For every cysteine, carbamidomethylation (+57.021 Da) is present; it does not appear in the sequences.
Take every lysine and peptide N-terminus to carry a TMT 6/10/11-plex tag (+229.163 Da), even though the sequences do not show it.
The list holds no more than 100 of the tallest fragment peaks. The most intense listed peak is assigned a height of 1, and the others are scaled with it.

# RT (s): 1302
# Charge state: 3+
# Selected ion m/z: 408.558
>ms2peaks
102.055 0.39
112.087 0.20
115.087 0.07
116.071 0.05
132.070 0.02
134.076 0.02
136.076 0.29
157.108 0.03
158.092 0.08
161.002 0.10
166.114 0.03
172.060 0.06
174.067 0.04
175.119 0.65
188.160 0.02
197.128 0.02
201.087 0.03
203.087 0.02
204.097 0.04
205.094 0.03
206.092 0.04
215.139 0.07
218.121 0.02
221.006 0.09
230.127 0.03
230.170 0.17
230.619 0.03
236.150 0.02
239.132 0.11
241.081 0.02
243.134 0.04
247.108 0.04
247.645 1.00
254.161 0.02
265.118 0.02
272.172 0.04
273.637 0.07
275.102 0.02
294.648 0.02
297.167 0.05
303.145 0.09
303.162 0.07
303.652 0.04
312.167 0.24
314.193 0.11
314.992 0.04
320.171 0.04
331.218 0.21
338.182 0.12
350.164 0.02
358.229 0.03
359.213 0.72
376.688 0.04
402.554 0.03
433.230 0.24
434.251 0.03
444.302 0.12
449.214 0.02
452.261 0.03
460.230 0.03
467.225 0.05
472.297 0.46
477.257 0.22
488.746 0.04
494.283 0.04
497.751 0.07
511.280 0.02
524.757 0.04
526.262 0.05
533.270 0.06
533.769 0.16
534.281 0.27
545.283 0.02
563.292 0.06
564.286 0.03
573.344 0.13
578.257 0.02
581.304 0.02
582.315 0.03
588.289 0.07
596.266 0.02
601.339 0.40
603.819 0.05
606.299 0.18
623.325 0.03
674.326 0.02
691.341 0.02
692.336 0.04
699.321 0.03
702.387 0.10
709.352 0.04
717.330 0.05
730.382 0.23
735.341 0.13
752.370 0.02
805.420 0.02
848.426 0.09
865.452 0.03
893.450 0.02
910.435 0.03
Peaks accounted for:
immonium E: 102.06
immonium R-NH3: 112.09
immonium Y: 136.08
y1-H2O: 157.11
y1-NH3: 158.09
y2^2: 166.11
y1: 175.12
internal LE-CO: 215.14
whole tag: 230.17
y3-NH3^2: 239.13
internal LE: 243.13
y3^2: 247.65
y4-H2O^2: 303.16
y4-NH3^2: 303.65
y4^2: 312.17
y2-NH3: 314.19
internal YR: 320.17
y2: 331.22
b1: 359.21
y5^2: 376.69
prec-H2O^3: 402.55
y6^2: 433.23
a2: 444.30
internal EYR: 449.21
b2: 472.30
y3-NH3: 477.26
y3: 494.28
a3: 573.34
internal EEYR: 578.26
b3: 601.34
y4-NH3: 606.30
y4: 623.33
a4: 702.39
b4: 730.38
y5-NH3: 735.34
y5: 752.37
y6-NH3: 848.43
y6: 865.45
b5: 893.45
Peptide call: ELEEYRR - 0.99
PTMs: only the fixed ones
Explained intensity: 72%
Backbone bonds with an ion: 6 of 6
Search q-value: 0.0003
Protein: Alpha-adducin (Add1, Q63028)
Position in protein: 571-577
Organism: Rattus norvegicus

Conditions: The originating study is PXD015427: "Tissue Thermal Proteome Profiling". Species: Rattus norvegicus. Enzyme used for proteolysis: trypsin. Peptides were fragmented with HCD and the spectra were recorded on Q Exactive.